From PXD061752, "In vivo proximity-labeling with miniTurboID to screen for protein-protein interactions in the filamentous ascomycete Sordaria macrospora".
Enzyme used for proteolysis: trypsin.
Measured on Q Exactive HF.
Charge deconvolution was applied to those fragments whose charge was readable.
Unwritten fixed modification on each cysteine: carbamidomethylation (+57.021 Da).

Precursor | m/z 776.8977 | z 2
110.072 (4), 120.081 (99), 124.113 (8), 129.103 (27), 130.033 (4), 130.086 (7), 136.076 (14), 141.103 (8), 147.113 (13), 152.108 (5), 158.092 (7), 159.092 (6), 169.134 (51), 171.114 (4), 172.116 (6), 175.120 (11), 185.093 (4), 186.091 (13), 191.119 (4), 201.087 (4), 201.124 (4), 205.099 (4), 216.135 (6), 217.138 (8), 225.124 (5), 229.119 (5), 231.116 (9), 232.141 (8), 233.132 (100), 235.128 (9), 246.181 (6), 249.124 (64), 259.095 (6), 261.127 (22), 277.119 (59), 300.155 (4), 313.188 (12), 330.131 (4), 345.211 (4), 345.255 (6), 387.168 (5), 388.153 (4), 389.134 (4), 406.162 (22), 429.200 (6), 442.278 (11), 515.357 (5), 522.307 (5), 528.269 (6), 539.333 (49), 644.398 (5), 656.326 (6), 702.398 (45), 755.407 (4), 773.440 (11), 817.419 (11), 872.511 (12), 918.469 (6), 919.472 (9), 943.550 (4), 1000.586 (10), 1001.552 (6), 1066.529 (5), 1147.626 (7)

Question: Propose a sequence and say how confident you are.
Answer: FEEFGAVEEAVVVK (very strong, 99%)

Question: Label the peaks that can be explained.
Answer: 147.113 y1 +K, 246.181 y2 +V, 345.255 y3 +V, 515.357 y5 +AV, 644.398 y6 +E, 773.440 y7 +E, 872.511 y8 +V, 943.550 y9 +A, 1147.626 y11 +FG, 277.119 b2 +FE, 406.162 b3 +E, 129.103 y1-H2O, 130.086 y1-NH3, 388.153 b3-H2O, 249.124 a2, 300.155 AVE internal, 330.131 EEA internal, 429.200 AVEE internal, 120.081 imm. F

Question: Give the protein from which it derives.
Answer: RRM domain-containing protein (SMACR_04282, A0A8S9A220), residues 22 to 35.

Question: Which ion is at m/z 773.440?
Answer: Ion: y7. m/z: 773.440. Corresponds to the last 7 residues (EEAVVVK), charge 1+.